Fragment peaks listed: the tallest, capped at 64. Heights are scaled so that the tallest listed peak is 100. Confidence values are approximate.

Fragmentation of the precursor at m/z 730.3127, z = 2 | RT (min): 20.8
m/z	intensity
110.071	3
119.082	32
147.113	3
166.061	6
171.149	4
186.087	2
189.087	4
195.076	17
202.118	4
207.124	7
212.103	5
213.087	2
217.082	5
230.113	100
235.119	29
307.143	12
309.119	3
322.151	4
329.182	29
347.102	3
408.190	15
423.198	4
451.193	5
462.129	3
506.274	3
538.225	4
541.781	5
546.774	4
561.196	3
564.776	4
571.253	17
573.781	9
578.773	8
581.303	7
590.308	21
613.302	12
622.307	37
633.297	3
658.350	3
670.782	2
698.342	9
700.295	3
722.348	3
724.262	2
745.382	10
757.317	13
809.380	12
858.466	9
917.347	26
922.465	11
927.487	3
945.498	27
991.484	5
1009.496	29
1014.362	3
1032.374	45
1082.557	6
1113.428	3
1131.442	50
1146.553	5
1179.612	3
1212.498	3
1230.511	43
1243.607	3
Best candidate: TQVVDC(cam)GEYTC(cam)K
ID confidence: secure
Alternatives: none found
Mods: carbamidomethylation on C6 and carbamidomethylation on C11
Molecular formula: C59H94N16O23S2
Calculated monoisotopic mass: 1458.6119 Da
Backbone bonds with an ion: 10 of 11
Observed mass: 1458.611 Da
Order not fixed by the main ion series: T1-Q2
Peak annotations: y1 at 147.113, a2 at 202.118, b2-H2O at 212.103, b2-NH3 at 213.087, b2 at 230.113, y2 at 307.143, b3 at 329.182, int. C(cam)GE at 347.102, y3 at 408.190, int. DC(cam)GE at 462.129, y4 at 571.253, y11-H2O^2 at 670.782, y5 at 700.295, y6 at 757.317, y7 at 917.347, y8-H2O at 1014.362, y8 at 1032.374, y9-H2O at 1113.428, y9 at 1131.442, y10-H2O at 1212.498, y10 at 1230.511
Another precursor seems to contribute: SEPHSLSSEALM(ox)R, 2+, precursor 730.34. Ions: b2 at 217.082, y2 at 322.151, b4 at 451.193, y4 at 506.274, b5 at 538.225, y6 at 722.348, y7 at 809.380, y8 at 922.465, y9 at 1009.496, y10 at 1146.553, y11 at 1243.607

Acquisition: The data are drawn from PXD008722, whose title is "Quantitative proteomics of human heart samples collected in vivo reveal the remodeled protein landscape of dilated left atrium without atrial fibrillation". Biological source: Homo sapiens. Recorded for this sample: material: right atrium biopsy; clinical group: mitral valve regurgitation; fraction: 1. Enzymatic digestion was performed using trypsin. The instrument was Q Exactive, and the fragmentation method was HCD.